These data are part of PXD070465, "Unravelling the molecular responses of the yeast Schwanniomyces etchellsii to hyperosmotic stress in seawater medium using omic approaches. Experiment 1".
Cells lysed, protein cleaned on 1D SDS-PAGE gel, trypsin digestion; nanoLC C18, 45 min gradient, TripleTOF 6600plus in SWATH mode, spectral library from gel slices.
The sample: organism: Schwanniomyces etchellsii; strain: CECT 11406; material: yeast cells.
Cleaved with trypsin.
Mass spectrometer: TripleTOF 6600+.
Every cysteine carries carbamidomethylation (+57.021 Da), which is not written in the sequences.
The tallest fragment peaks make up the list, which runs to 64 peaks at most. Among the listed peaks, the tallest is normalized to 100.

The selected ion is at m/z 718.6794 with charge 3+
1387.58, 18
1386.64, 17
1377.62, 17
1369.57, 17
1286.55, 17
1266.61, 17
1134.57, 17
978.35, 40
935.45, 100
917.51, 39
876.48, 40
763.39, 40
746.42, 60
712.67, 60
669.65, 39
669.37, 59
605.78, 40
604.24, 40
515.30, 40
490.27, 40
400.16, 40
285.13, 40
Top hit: FHDQTELGDNETIKQNHK (90%)
Bond coverage: 6 of 17 | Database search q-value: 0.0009 | Neutral mass: 2153.016 Da
What each peak is:
400.16 b3+
490.27 y8-H2O++
669.65 y17+++
712.67 prec-H2O+++
763.39 y13++
935.45 y16++
1266.61 y11-NH3+
1286.55 b11+
1369.57 b12-H2O+
1387.58 b12+